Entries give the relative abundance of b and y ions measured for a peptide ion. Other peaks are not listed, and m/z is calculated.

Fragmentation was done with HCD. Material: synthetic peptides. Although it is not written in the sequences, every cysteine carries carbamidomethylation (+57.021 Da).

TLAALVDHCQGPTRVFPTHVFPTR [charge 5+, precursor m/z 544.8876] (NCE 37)
175.119 31 y1
215.139 55 b2
260.648 2 y4^2
276.167 3 y2
286.176 9 b3
310.182 1 y5^2
373.219 65 y3
378.711 21 y6^2
429.235 2 y7^2
477.761 6 y8^2
491.245 1 b9^2
520.288 100 y4
537.963 1 y14^3
551.296 2 y9^2
580.650 1 y15^3
619.356 59 y5
632.311 6 b12^2
633.993 4 y16^3
678.880 1 y11^2
679.679 16 y17^3
718.022 11 y18^3
751.044 6 y19^3
756.415 11 y6
783.404 2 b21^3
788.739 4 y20^3
806.441 17 y14^2
812.418 3 y21^3
857.463 5 y7
870.471 13 y15^2
950.486 26 y16^2
954.516 12 y8
1019.015 4 y17^2
1076.529 4 y18^2
1101.584 4 y9
1126.063 1 y19^2
1200.652 1 y10
1253.642 1 y22^2
1263.615 1 b12

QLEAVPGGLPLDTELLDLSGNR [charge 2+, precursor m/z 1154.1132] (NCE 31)
242.150 16 b2
371.193 14 b3
442.230 30 b4
541.298 12 b5
546.299 21 y5
661.326 10 y6
883.968 22 y17^2
1117.585 18 y10
1442.749 42 y13
1766.928 100 y17
1865.997 4 y18

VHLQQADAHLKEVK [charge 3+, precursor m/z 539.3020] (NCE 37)
147.113 38 y1
237.135 100 b2
246.181 42 y2
350.219 31 b3
375.224 10 y3
377.235 14 y6^2
412.753 14 y7^2
478.277 7 b4
500.752 2 b9^2
503.319 14 y4
557.294 2 b10^2
616.403 20 y5
621.341 2 b11^2
633.844 3 y11^2
677.373 5 b6
685.862 9 b12^2
690.386 11 y12^2
753.462 8 y6
792.400 9 b7
824.499 9 y7
863.437 9 b8
939.526 11 y8
1000.496 2 b9
1010.563 12 y9
1138.621 10 y10

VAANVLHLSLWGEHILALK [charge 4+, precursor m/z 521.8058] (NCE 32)
147.113 75 y1
171.113 83 b2
242.150 6 b3
260.197 28 y2
331.234 25 y3
347.734 27 y6^2
356.193 24 b4
412.255 4 y7^2
440.766 18 y8^2
444.318 26 y4
506.293 28 y13^3
533.806 38 y9^2
543.987 21 y14^3
557.402 29 y5
577.010 17 y15^3
590.348 12 y10^2
615.024 18 y16^3
633.864 25 y11^2
638.703 82 y17^3
662.383 67 y18^3
690.406 42 y12^2
694.461 32 y6
758.935 100 y13^2
815.477 51 y14^2
820.949 5 b15^2
823.504 9 y7
865.012 17 y15^2
880.525 59 y8
913.010 4 b17^2
922.033 10 y16^2
957.552 4 y17^2
1066.604 29 y9
1179.688 8 y10
1266.720 27 y11
1379.805 15 y12

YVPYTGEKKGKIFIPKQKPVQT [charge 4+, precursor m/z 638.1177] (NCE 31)
120.066 5 y1
248.124 4 y2
263.139 22 b2
444.245 4 y4
455.591 1 b12^3
463.277 13 y8^2
519.819 1 y9^2
572.340 2 y5
580.701 1 y15^3
593.353 1 y10^2
642.723 2 y17^3
649.895 1 y11^2
676.405 12 y18^3
700.399 2 y6
730.760 9 y19^3
742.453 4 y13^2
763.111 100 y20^3
796.133 2 y21^3
806.501 6 y14^2
828.494 1 y7
870.548 1 y15^2
925.532 18 b16^2
925.547 18 y8
963.580 1 y17^2
1014.104 3 y18^2
1038.631 1 y9
1095.636 2 y19^2
1185.699 1 y10

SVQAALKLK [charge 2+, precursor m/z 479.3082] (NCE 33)
147.113 17 y1
187.108 59 b2
260.197 17 y2
286.710 4 y5^2
315.166 24 b3
386.203 7 b4
386.258 14 y7^2
388.292 29 y3
435.792 7 y8^2
457.241 6 b5
501.376 24 y4
570.325 3 b6
572.413 45 y5
643.450 100 y6
771.509 95 y7
811.504 4 b8

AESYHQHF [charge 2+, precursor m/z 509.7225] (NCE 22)
166.086 13 y1
201.087 49 b2
284.635 3 y4^2
288.119 19 b3
303.145 11 y2
366.167 5 y5^2
409.683 100 y6^2
427.183 67 b7^2
431.204 15 y3
451.182 2 b4
474.204 32 y7^2
568.263 30 y4
588.241 14 b5
716.300 7 b6
731.326 14 y5
818.358 72 y6
853.359 12 b7
947.401 1 y7

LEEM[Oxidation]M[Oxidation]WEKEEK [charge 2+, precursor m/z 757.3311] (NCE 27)
147.113 44 y1
243.134 75 b2
276.155 73 y2
372.177 24 b3
405.198 42 y3
533.293 62 y4
571.746 35 y8^2
636.268 100 y9^2
662.336 20 y5
700.789 53 y10^2
848.415 24 y6
1238.507 34 b9
1271.528 49 y9
1367.549 20 b10

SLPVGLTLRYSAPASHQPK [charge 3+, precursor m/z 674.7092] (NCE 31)
147.113 7 y1
201.123 16 b2
244.166 20 y2
255.145 4 y4^2
298.176 4 b3
372.224 4 y3
382.706 16 y7^2
509.283 2 y4
596.315 4 y5
621.323 3 y11^2
667.352 4 y6
677.865 5 y12^2
728.389 18 y13^2
764.405 14 y7
784.931 7 y14^2
813.442 100 y15^2
835.442 2 y8
862.976 35 y16^2
911.502 69 y17^2
922.474 2 y9

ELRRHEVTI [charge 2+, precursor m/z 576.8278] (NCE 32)
132.102 6 y1
233.150 23 y2
411.222 22 b6^2
455.764 16 y7^2
460.757 10 b7^2
511.281 45 b8^2
512.307 100 y8^2
555.336 14 b4
598.320 12 y5